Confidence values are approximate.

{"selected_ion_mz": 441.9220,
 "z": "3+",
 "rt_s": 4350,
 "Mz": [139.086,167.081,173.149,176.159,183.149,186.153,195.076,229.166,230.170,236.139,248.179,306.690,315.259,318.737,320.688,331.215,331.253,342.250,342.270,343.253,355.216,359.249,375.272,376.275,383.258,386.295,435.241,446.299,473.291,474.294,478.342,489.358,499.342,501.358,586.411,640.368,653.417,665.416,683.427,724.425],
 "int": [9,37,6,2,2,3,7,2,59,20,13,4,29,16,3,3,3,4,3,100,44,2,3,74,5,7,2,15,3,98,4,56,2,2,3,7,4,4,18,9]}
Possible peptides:
#1 [+229.1629]-LMPS[+79.9663]PLK[+229.1629], 99%
Modified residues: a TMT 6/10/11-plex tag on the N-terminus, phosphorylation on S4 and a TMT 6/10/11-plex tag on K7 | Calculated mass: 1322.7439 Da | Share of listed intensity explained: 65% | Cleavages seen: 5 of 6 | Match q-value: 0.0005 | Source protein: Kinesin-like protein KIF18A (KIF18A, Q8NI77) | Residues: 671-677 | Taxon: Homo sapiens | Observed mass: 1322.744 Da | Order not shown by the fragments: P3-S4
Peak identities: [(230.170, "intact tag"), (315.259, "a1"), (343.253, "b1"), (359.249, "y1-17"), (376.275, "y1"), (446.299, "a2"), (474.294, "b2"), (489.358, "y2"), (586.411, "y3"), (640.368, "b4-98")]

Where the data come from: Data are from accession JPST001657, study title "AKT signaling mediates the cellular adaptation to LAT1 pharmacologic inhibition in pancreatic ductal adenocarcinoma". The sample material stems from Homo sapiens. The peptides result from digestion with trypsin. MS/MS acquired on Q Exactive.